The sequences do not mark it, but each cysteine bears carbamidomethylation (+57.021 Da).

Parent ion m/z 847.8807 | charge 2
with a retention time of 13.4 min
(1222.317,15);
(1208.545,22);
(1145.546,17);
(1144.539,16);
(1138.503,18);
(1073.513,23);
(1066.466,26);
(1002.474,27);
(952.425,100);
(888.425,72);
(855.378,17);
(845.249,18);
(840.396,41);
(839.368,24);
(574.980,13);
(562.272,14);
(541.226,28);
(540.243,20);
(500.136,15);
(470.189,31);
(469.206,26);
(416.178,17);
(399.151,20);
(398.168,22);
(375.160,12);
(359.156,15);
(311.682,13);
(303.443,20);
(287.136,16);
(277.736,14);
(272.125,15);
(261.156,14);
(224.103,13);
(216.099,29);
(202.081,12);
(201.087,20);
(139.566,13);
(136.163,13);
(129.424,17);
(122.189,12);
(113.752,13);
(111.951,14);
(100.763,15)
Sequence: QSAEAAANPQTAM[Oxidation]M[Oxidation]NK
Confidence: 99%
Mods: oxidation on M13 and oxidation on M14
Explained intensity: 71%
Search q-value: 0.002
From protein: Membrane protein insertase YidC (yidC, P9WIT5)
Species: Mycobacterium tuberculosis
Order taken from the database: Q1-S2, Q10-M14, N15-K16
Fragment matches:
ion	m/z
y2	261.156
y7	855.378
y8	952.425
y9	1066.466
y11	1208.545
b2	216.099
b3	287.136
b4	416.178
b9	840.396
y8-CH4SO	888.425
y9-CH4SO	1002.474
y10-CH4SO	1073.513
y11-CH4SO	1144.539
b4-H2O	398.168
b4-NH3	399.151
b5-H2O	469.206
b5-NH3	470.189
b6-H2O	540.243
b6-NH3	541.226
prec-NH3(2+)	839.368
int AE	201.087
int AEA	272.125
int SAEA	359.156
y11-CH4SO iso1	1145.546

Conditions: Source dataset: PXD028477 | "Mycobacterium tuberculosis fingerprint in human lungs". Species in the dataset: Homo sapiens and Mycobacterium tuberculosis H37Rv. Conditions of this sample: material: exhaled breath condensate; extract: total protein, trypsin digest. Protein cleavage by trypsin. MS instrument: Q Exactive HF-X.